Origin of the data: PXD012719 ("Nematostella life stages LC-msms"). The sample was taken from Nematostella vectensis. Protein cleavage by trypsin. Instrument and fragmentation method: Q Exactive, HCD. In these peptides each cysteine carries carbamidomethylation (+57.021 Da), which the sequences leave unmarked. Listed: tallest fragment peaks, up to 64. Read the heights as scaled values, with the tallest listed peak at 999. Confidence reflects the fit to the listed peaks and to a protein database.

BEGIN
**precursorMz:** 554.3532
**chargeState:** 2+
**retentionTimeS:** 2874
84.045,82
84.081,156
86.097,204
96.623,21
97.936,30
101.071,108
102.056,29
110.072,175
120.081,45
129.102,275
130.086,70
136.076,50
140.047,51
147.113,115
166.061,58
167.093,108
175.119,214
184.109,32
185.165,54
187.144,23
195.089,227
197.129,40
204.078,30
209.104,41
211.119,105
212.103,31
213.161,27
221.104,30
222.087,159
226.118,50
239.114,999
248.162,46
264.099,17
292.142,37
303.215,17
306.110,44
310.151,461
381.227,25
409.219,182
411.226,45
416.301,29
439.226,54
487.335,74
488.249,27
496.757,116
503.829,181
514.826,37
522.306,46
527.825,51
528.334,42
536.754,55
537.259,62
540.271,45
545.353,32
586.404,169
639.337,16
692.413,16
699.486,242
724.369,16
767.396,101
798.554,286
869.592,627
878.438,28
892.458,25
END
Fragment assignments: 175.119 y1+ +R | 303.215 y2+ +K | 416.301 y3+ +L | 487.335 y4+ +A | 586.404 y5+ +V | 699.486 y6+ +I | 798.554 y7+ +V | 869.592 y8+ +A | 503.829 y9++ +H | 239.114 b2+ +TH | 310.151 b3+ +A | 409.219 b4+ +V | 522.306 b5+ +I | 692.413 b7+ +VA | 221.104 b2-H2O+ | 292.142 b3-H2O+ | 211.119 a2+ | 381.227 a4+ | 545.353 precursor-H2O++ | 185.165 int(VI-CO) | 209.104 int(HA) | 213.161 int(VI) | 84.081 K-NH3 immonium | 86.097 L/I immonium | 110.072 H immonium
Sequence: THAVIVALKR (99%)
Formula: C50H90N16O12
Error: -0.5 ppm
Intensity explained: 64%
Precursor neutral mass: 1106.692 Da
Order taken from the database: none